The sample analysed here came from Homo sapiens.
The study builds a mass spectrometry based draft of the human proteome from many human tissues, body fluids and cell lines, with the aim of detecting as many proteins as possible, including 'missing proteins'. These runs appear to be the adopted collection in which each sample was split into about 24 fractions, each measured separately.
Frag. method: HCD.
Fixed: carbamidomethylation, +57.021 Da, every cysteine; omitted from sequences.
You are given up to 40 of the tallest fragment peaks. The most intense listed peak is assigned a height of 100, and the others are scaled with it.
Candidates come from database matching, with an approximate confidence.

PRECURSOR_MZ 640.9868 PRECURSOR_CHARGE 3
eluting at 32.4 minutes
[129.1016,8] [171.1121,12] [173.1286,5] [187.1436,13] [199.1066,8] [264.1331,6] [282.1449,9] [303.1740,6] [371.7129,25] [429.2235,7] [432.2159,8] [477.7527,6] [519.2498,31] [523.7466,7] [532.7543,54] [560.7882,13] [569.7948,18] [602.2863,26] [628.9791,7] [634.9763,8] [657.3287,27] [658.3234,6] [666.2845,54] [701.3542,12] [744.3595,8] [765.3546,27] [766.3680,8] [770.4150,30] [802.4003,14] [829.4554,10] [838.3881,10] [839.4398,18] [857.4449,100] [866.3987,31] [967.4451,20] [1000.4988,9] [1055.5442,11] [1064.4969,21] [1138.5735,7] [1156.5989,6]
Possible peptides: {"LGTRNDLSPTTVM[Oxidation]SEGAR": 0.99}
Modified residues: oxidation on M13; Elemental formula: C77H133N25O30S; Monoisotopic mass: 1919.9371 Da; Intensity explained: 83%; Bond coverage: 12 of 17; Species: Homo sapiens
Matched peaks:
[129.1016,8][?] [171.1121,12][b_2] [173.1286,5][?] [187.1436,13][?] [199.1066,8][int. PT] [264.1331,6][?] [282.1449,9][?] [303.1740,6][y_3] [371.7129,25][?] [429.2235,7][b_8++] [432.2159,8][y_4] [477.7527,6][b_9++] [519.2498,31][y_5] [523.7466,7][y_10-H2O++] [532.7543,54][y_10++] [560.7882,13][?] [569.7948,18][b_11-H2O++] [602.2863,26][y_6-CH4SO] [628.9791,7][?] [634.9763,8][prec-H2O+++] [657.3287,27][b_6] [658.3234,6][?] [666.2845,54][y_6] [701.3542,12][y_7-CH4SO] [744.3595,8][?] [765.3546,27][y_7] [766.3680,8][?] [770.4150,30][b_7] [802.4003,14][y_8-CH4SO] [829.4554,10][?] [838.3881,10][b_16++] [839.4398,18][b_8-H2O] [857.4449,100][b_8] [866.3987,31][y_8] [967.4451,20][y_9] [1000.4988,9][y_10-CH4SO] [1055.5442,11][b_10] [1064.4969,21][y_10] [1138.5735,7][b_11-H2O] [1156.5989,6][b_11]